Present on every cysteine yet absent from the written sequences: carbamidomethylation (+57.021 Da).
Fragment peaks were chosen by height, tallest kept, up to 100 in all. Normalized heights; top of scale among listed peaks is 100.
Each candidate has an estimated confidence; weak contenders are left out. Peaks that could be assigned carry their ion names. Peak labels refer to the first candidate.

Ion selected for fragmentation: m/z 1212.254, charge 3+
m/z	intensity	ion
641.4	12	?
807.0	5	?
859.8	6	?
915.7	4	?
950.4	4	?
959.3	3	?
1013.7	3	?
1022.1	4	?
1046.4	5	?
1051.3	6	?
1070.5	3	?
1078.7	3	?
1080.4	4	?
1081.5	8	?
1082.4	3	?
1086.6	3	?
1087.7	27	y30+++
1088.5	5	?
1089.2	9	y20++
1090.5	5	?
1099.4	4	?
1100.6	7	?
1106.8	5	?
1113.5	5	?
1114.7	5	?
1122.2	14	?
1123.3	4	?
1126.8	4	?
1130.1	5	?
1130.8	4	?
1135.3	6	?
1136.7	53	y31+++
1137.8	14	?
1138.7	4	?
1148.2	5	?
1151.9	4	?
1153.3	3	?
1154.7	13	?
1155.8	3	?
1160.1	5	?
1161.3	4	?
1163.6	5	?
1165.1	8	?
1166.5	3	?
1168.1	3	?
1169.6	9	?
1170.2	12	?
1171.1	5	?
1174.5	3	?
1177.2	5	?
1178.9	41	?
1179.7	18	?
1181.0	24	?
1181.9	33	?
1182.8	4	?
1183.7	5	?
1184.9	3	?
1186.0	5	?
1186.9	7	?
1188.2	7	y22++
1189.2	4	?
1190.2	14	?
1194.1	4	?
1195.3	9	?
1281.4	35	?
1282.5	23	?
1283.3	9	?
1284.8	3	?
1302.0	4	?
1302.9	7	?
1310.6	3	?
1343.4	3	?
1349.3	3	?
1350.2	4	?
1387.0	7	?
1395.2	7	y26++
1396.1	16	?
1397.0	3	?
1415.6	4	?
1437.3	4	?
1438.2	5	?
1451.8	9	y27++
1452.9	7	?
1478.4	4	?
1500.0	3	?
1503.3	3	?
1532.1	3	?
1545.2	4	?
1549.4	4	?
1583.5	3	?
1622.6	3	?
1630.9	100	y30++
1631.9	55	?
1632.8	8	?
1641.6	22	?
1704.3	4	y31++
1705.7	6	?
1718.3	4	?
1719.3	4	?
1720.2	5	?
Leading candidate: GVAFPTCISVNNVVSHFSPLASDESVLEEGDMVK, probability 90%
Formula: C158H248N40O54S2 | Calculated mass: 3633.7331 Da | Backbone bonds with an ion: 6 of 33 | Measured neutral mass: 3633.740 Da

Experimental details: Digestion was done with trypsin. Fragmentation = CID. The fragment scans are low resolution (about ±0.5 m/z).